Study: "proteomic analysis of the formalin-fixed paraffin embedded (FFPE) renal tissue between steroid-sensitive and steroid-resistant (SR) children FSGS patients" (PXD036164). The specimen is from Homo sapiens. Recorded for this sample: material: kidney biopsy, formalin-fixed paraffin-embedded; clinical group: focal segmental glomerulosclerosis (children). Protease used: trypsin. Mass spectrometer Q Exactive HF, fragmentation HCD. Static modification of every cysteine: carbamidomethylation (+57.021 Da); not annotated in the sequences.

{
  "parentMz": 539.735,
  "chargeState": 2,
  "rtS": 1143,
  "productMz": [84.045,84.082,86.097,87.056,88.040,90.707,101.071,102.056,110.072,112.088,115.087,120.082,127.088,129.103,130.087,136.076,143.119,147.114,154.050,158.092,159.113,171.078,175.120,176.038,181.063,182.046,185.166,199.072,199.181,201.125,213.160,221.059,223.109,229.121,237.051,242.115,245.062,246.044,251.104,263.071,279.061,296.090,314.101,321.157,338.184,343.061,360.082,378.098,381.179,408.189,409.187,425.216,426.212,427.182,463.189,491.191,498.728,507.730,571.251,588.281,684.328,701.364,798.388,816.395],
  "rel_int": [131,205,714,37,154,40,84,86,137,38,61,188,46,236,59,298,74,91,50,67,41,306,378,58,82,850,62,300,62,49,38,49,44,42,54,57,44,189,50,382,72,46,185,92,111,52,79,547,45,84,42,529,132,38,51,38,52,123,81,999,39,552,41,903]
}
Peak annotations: y1 at 175.120; y2 at 338.184; y3 at 425.216; y4 at 588.281; y5 at 701.364; y6 at 816.395; b2 at 263.071; b3 at 378.098; y1-NH3 at 158.092; y2-NH3 at 321.157; y3-NH3 at 408.189; y4-NH3 at 571.251; y6-H2O at 798.388; b2-CH4SO at 199.072; b2-H2O at 245.062; b3-CH4SO at 314.101; b4-CH4SO at 427.182; a1 at 88.040; parent-CH4SO++ at 507.730; int(DL-CO) at 201.125; int(YS-CO) at 223.109; int(DL) at 229.121; int(YS) at 251.104; immonium L/I at 86.097; immonium R-NH3 at 112.088; immonium Y at 136.076
Peptide candidates: {"DM[Oxidation]DLYSYR": "almost certain"}
Intensity explained: 63%; Bonds covered: 6 of 7; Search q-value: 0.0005; Source protein: Methylmalonate-semialdehyde/malonate-semialdehyde dehydrogenase [acylating], mitochondrial (ALDH6A1, Q02252); Taxon: Homo sapiens; Measured neutral mass: 1077.455 Da; Order taken from the database: D1-M2